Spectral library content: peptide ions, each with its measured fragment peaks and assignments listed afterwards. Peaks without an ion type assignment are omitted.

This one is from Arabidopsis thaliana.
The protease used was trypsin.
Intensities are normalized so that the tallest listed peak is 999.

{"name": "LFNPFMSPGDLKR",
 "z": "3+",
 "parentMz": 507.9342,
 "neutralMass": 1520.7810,
 "msms": [[120.081, 999, "Imm-F"], [175.119, 145, "y(1)"], [200.141, 67, "y(3)-NH3++"], [233.164, 342, "a(2)"], [261.159, 221, "b(2)"], [316.131, 58, "internal MSP"], [343.200, 83, "y(6)++"], [359.169, 78, "internal FNP"], [376.169, 61, "internal PFM"], [685.397, 275, "y(6)"], [772.428, 322, "y(7)"], [903.468, 298, "y(8)"], [1050.534, 151, "y(9)"]]}
Conf.: 99%

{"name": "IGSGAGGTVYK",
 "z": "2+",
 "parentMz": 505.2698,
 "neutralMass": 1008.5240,
 "msms": [[72.081, 100, "Imm-V"], [74.061, 63, "Imm-T"], [84.081, 418, "Imm-K-NH3"], [86.097, 999, "Imm-L/I"], [101.108, 43, "Imm-K"], [129.102, 738, "y(1)-H2O"], [130.086, 198, "y(1)-NH3"], [136.076, 194, "Imm-Y"], [143.118, 85, "a(2)"], [147.113, 302, "y(1)"], [171.112, 169, "b(2)"], [310.176, 70, "y(2)"], [439.725, 48, "y(10)-H2O++"], [607.310, 69, "y(6)-NH3"], [624.333, 116, "y(6)"], [839.427, 53, "y(9)"], [896.445, 133, "y(10)"]]}
Conf.: 99%

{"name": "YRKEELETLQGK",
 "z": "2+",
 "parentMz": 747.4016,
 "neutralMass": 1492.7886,
 "msms": [[129.102, 999, "y(1)-H2O"], [130.086, 124, "y(1)-NH3"], [136.075, 223, "Imm-Y"], [147.113, 483, "y(1)"], [186.124, 140, "y(2)-H2O"], [187.108, 197, "y(2)-NH3"], [204.134, 811, "y(2)"], [303.146, 137, "b(2)-NH3"], [315.166, 304, "y(3)-NH3"], [332.193, 290, "y(3)"], [445.276, 127, "y(4)"], [546.321, 250, "y(5)"], [577.303, 140, "b(4)"], [645.842, 216, "b(10)++"], [738.391, 289, "precursor-H2O++"], [948.475, 363, "b(7)"], [1134.604, 248, "a(9)"], [1162.604, 404, "b(9)"], [1290.657, 341, "b(10)"], [1347.674, 166, "b(11)"]]}
Conf.: 99%